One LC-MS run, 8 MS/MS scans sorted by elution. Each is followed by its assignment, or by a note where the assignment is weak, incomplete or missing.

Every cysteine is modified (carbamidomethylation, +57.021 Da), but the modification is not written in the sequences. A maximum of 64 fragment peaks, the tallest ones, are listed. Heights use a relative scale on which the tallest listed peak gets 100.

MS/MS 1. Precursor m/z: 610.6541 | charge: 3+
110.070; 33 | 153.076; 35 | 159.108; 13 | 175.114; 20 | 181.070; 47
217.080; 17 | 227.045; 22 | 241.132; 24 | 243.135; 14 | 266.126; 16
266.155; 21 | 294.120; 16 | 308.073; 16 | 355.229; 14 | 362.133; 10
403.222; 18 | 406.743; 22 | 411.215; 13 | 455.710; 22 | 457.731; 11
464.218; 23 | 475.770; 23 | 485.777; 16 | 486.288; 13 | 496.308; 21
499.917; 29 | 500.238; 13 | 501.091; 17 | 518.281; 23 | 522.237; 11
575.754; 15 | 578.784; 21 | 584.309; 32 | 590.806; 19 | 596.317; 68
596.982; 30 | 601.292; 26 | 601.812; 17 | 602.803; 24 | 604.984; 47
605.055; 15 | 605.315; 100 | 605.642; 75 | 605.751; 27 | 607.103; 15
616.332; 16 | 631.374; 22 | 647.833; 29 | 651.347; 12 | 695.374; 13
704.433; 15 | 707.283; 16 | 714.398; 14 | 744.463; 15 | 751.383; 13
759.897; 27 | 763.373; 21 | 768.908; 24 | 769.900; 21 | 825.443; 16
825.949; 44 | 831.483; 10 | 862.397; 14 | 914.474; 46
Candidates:
1. [Carbamyl]-HLEINPDHSIIETLR (confidence 0.90)
Bond coverage: 8 of 14
Species: Homo sapiens
Residues whose order the peaks leave open: E3-I4, P6-D7, I11-R15
Fragment assignments:
631.374 y5
744.463 y6
831.483 y7
590.806 y10(2+)
647.833 y11(2+)
768.908 y13(2+)
825.443 y14(2+)
181.070 b1
862.397 b7
500.238 b8(2+)
475.770 y8-H2O(2+)
695.374 y12-H2O(2+)
759.897 y13-H2O(2+)
518.281 b4-H2O
763.373 b13-NH3(2+)
153.076 a1
266.155 a2
604.984 prec-NH3(3+)
110.070 Imm-H
605.315 prec-NH3(3+)+i

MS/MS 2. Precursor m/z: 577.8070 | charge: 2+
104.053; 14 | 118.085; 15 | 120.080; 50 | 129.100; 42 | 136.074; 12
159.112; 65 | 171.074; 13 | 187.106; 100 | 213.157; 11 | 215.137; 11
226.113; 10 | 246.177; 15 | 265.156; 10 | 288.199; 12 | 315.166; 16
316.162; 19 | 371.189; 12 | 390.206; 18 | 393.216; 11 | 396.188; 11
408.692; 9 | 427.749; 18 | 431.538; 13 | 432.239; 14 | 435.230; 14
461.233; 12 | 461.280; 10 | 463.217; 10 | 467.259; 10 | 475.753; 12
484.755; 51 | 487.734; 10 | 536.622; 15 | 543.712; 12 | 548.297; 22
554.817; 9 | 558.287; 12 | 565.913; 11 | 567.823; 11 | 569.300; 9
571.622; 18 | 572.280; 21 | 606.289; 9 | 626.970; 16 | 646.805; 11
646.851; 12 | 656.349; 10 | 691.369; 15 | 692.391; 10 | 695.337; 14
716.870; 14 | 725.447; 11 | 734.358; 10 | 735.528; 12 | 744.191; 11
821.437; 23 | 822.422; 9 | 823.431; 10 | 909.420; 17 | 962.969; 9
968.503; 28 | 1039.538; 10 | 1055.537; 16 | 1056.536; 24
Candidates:
1. VSFELFADKV (confidence 0.99)
Bond coverage: 7 of 9
Species: Homo sapiens
Residues whose order the peaks leave open: L5-F6, A7-D8
Fragment assignments:
118.085 y1
246.177 y2
432.239 y4
692.391 y6
821.437 y7
968.503 y8
484.755 y8(2+)
1055.537 y9
187.106 b2
463.217 b4
909.420 b8
475.753 y8-H2O(2+)
316.162 b3-H2O
558.287 b5-H2O
159.112 a2
569.300 prec-NH3(2+)
315.166 internal ADK
461.233 internal ELFA
120.080 Imm-F

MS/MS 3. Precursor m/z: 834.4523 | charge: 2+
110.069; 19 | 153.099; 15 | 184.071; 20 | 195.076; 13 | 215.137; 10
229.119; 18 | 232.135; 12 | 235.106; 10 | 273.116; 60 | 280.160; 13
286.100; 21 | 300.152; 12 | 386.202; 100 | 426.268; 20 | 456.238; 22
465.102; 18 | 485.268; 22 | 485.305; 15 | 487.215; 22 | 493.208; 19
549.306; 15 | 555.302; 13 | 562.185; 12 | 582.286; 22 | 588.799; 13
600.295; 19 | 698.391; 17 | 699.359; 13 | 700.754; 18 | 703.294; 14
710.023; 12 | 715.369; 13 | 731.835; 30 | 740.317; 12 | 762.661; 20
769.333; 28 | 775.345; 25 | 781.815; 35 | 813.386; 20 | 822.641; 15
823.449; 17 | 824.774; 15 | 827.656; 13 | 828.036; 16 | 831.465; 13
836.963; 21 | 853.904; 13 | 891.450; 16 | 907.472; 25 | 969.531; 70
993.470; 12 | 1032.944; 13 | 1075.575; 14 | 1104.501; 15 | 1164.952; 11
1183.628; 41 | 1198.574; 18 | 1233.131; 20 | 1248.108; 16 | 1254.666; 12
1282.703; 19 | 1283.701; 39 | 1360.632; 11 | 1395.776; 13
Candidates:
1. [Carbamyl]-TGAIVDVPVGEELLGR (confidence 0.40)
2. anything else (confidence 0.60)
Fragment assignments:
232.135 y2
969.531 y9
1183.628 y11
1282.703 y12
1395.776 y13
698.391 y13(2+)
273.116 b3
386.202 b4
485.268 b5
600.295 b6
699.359 b7
184.071 b2-H2O
582.286 b6-H2O

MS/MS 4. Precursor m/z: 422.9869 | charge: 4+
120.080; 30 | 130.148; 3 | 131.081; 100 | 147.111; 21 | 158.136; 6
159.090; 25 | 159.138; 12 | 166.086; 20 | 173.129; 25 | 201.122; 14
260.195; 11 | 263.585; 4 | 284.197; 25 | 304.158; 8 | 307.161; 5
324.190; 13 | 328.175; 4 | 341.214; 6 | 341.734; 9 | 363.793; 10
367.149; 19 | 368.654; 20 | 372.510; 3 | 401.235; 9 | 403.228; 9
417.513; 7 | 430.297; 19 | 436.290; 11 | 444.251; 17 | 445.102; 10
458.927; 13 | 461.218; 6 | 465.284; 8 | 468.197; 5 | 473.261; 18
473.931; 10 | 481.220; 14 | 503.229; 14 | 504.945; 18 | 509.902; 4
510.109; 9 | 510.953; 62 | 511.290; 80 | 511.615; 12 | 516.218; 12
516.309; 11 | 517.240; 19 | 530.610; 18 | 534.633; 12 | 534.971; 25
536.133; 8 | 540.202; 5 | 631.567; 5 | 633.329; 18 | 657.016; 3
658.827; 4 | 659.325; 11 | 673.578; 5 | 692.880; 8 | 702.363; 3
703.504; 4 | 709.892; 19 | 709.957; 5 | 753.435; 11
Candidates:
1. SALSGHLETVILGLLK, carrying a calcium ion in place of two protons (+37.947 Da) at an undetermined site (confidence 0.90)
Fragment assignments:
147.111 y1
260.195 y2
430.297 y4
444.251 y12(3+)
473.261 y13(3+)
510.953 y14(3+)
534.633 y15(3+)
517.240 b10(2+)
658.827 b13(2+)
131.081 a2
284.197 internal ILG
511.290 y14(3+)+i

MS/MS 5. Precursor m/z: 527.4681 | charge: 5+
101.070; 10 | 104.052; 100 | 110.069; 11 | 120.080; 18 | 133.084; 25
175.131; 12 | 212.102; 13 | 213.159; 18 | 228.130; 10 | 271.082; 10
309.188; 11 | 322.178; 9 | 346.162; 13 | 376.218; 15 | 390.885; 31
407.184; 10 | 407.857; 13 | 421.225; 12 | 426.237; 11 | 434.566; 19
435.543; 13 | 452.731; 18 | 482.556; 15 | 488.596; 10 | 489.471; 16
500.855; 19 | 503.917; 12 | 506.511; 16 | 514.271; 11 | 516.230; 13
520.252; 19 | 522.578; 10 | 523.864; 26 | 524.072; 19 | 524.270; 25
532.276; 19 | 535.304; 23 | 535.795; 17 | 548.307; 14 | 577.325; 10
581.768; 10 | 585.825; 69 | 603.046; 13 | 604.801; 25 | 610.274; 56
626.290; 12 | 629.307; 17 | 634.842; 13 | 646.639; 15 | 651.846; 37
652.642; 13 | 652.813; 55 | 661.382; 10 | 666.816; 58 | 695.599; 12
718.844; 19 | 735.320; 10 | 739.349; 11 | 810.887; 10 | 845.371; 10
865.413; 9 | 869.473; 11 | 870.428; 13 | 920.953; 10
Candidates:
1. VIHDNFGIVEGLMTTVHAITATQK, carrying a potassium ion in place of a proton (+37.956 Da) at an undetermined site (confidence 0.40)
2. anything else (confidence 0.60)
Fragment assignments:
376.218 y3
548.307 y5
661.382 y6
869.473 y8
535.304 y10(2+)
585.825 y11(2+)
390.885 y11(3+)
434.566 y12(3+)
213.159 b2
581.768 b10(2+)
610.274 b11(2+)
666.816 b12(2+)
426.237 y8-H2O(2+)
577.325 y11-NH3(2+)
523.864 prec-H2O(5+)
524.072 prec-NH3(5+)
101.070 Imm-Q
104.052 Imm-M
110.069 Imm-H
120.080 Imm-F
524.270 prec-NH3(5+)+i

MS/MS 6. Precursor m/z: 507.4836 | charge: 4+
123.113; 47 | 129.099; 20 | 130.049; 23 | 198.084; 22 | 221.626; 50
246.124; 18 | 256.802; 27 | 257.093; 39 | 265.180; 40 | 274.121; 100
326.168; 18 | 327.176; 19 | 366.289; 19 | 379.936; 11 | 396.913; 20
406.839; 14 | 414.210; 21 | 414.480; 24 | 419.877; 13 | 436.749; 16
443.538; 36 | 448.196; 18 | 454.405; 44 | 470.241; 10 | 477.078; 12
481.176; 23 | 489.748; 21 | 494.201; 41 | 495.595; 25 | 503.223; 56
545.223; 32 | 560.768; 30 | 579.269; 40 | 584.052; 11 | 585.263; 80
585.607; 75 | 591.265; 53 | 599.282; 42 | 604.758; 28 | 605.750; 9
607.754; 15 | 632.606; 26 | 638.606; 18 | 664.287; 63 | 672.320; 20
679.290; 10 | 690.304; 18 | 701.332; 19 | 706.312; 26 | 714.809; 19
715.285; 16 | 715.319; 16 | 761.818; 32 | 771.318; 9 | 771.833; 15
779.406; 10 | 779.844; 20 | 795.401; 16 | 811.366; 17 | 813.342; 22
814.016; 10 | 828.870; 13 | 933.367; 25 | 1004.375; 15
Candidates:
1. ICPVETLVEEAIQCAEK, carrying a calcium ion in place of two protons (+37.947 Da) at an undetermined site (confidence 0.40)
2. anything else (confidence 0.60)
Fragment assignments:
607.754 y10(2+)
664.287 y11(2+)
714.809 y12(2+)
828.870 y14(2+)
274.121 b2
470.241 b4
599.282 b5
706.312 y12-NH3(2+)
795.401 b7-H2O
246.124 a2
503.223 prec-NH3(4+)
326.168 internal PVE

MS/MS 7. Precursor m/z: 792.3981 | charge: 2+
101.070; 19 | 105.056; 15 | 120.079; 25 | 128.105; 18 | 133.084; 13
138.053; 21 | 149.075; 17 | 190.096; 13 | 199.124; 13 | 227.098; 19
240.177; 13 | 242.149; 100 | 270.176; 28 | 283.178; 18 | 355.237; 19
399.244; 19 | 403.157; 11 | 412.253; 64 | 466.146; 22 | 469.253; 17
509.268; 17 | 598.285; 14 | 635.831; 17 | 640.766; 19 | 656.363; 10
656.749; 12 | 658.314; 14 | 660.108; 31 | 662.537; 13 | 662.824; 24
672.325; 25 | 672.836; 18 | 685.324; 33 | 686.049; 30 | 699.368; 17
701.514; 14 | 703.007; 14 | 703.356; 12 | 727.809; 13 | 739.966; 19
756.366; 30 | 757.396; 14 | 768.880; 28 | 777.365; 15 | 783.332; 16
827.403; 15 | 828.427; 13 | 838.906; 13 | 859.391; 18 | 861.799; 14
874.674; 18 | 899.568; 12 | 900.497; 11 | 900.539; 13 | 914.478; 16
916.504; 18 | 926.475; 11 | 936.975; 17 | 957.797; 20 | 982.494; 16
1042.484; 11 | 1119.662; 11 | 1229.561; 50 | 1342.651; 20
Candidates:
1. [Carbamyl]-VVIGMDVAASEFFR (confidence 0.90)
Bond coverage: 8 of 13
Species: Homo sapiens
Residues whose order the peaks leave open: V1-V2, M5-D6, S10-E11, F12-R14
Fragment assignments:
469.253 y3
685.324 y5
756.366 y6
827.403 y7
926.475 y8
1229.561 y11
1342.651 y12
242.149 b2
355.237 b3
412.253 b4
658.314 b6
757.396 b7
828.427 b8
662.824 y12-H2O(2+)
120.079 Imm-F

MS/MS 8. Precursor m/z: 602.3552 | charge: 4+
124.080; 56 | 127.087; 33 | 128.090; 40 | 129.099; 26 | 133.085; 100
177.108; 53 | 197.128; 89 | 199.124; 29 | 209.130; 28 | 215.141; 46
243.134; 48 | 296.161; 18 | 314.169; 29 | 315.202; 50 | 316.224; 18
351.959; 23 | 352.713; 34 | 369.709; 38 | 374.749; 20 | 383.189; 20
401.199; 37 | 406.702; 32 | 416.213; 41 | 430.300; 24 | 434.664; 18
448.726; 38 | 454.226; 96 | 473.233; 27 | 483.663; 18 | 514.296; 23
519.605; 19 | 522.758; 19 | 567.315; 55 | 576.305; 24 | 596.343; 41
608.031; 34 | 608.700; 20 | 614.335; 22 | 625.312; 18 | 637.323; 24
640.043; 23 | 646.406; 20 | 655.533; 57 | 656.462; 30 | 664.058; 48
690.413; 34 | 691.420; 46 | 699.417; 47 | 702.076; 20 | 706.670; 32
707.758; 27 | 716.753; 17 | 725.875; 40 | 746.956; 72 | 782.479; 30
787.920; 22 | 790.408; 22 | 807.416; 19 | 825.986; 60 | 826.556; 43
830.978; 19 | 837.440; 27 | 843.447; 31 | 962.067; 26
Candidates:
1. ELASALK[Carbamyl]SALSGHLETVILGLLK (confidence 0.40)
2. anything else (confidence 0.60)
Fragment assignments:
430.300 y4
656.462 y6
690.413 y13(2+)
746.956 y14(2+)
782.479 y15(2+)
825.986 y16(2+)
608.031 y17(3+)
243.134 b2
314.169 b3
401.199 b4
843.447 b8
514.296 b10(2+)
296.161 b3-H2O
383.189 b4-H2O
454.226 b5-H2O
567.315 b6-H2O
369.709 b7-H2O(2+)
215.141 a2

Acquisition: Sampled organism(s): Homo sapiens. Conditions of this sample: strain: HepaRG; material: differentiated HepaRG cells. Digested with trypsin. Run on 6550 iFunnel Q-TOF LC/MS.